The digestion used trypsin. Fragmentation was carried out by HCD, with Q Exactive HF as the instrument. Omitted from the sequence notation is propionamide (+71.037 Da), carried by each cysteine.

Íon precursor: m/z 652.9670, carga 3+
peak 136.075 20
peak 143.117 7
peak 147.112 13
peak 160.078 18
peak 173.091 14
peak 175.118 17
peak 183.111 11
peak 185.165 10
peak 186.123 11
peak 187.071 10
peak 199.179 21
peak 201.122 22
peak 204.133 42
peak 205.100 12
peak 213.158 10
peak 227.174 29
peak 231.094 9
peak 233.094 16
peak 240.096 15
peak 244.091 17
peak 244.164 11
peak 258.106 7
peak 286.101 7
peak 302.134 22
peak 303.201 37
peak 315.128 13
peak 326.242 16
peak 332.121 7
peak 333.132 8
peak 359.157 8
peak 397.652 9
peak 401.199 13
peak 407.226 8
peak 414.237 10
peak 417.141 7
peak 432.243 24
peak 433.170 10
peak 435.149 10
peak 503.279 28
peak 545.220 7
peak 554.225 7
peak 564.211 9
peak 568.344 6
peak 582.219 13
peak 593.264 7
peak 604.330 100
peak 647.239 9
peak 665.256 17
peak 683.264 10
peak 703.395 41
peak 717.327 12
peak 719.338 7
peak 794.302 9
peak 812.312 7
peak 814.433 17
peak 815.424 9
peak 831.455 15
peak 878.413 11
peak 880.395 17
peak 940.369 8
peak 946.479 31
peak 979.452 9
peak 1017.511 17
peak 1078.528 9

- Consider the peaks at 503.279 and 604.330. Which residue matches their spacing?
  Spacing 101.051 -> threonine (T), residue mass 101.048.

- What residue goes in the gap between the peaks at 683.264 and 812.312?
  The distance between the peaks is 129.048, which fits the residue mass of glutamate (E), 129.043.

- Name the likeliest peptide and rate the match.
  MTDSFTEQADQVTAEVGK
Confidence: very strong, 99%

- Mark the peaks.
  y1+ 147.112; internal-TA 173.091; internal-VT-H2O 183.111; y2-H2O+ 186.123; internal-AD 187.071; internal-VT 201.122; y2+ 204.133; a2+ 205.100; b2+ 233.094; internal-EQ-H2O 240.096; internal-DQ 244.091; internal-EQ 258.106; internal-TAE 302.134; y3+ 303.201; internal-QAD 315.128; internal-TEQ 359.157; internal-VTAE 401.199; y8-H2O++ 407.226; y4-H2O+ 414.237; b4-H2O+ 417.141; y4+ 432.243; b4+ 435.149; y5+ 503.279; a5+ 554.225; b5-H2O+ 564.211; b5+ 582.219; y6+ 604.330; b6-H2O+ 665.256; b6+ 683.264; y7+ 703.395; b7-H2O+ 794.302; b7+ 812.312; y8-NH3+ 814.433; y8+ 831.455; b8+ 940.369; y9+ 946.479; y10+ 1017.511